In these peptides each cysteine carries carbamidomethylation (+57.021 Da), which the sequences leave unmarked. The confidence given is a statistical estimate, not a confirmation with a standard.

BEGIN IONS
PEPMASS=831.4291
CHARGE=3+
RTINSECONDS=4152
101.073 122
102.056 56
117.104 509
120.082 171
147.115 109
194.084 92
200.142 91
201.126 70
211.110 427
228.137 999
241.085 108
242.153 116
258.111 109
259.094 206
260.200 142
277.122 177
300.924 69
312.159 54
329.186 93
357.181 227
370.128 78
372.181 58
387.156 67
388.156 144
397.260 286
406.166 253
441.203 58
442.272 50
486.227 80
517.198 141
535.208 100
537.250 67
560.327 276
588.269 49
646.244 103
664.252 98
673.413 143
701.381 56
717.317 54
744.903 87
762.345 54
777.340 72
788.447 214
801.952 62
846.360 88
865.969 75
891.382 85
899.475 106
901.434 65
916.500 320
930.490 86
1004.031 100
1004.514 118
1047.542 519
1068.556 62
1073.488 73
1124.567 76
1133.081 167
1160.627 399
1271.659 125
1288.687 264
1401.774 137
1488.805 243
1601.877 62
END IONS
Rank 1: VQEEFEELSLQLMQDIYHLK 99%
Formula: C112H174N26O36S; Precursor error: +14.0 ppm; Share of listed intensity explained: 82%; Bond coverage: 18 of 19; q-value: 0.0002; Protein match: Resolvase HTH domain-containing protein (RAK27_06280, A0AAW9K1R8); Species: Carnobacterium maltaromaticum; Observed mass: 2491.265 Da
Ions assigned:
Q immonium	101.073
E immonium	102.056
F immonium	120.082
y1	147.115
a2	200.142
int LS	201.126
b2-NH3	211.110
b2	228.137
int EE-H2O	241.085
int LQ	242.153
int QE	258.111
int EE	259.094
y2	260.200
int EF	277.122
a3	329.186
b3	357.181
int EEL	372.181
int QEE	387.156
int EEF-H2O	388.156
y3	397.260
int EEF	406.166
int LSLQ	442.272
b4	486.227
int EEFE	535.208
y4	560.327
y5	673.413
y11(2+)	701.381
y12(2+)	744.903
b6	762.345
y6	788.447
y14(2+)	865.969
b7	891.382
y7-NH3	899.475
y7	916.500
y15(2+)	930.490
y16(2+)	1004.031
y8	1047.542
y17(2+)	1068.556
b9-H2O	1073.488
y18-NH3(2+)	1124.567
y18(2+)	1133.081
y9	1160.627
y10-NH3	1271.659
y10	1288.687
y11	1401.774
y12	1488.805
y13	1601.877

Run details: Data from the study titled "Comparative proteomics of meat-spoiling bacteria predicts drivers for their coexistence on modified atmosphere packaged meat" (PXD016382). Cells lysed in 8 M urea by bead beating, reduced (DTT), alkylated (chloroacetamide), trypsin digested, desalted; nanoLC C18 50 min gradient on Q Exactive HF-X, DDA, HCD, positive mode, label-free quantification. Sample details: material: bacterial cells; medium: meat simulation medium; time: exponential growth phase. The digestion used trypsin. Peptides were fragmented with HCD and the spectra were recorded on Q Exactive HF-X.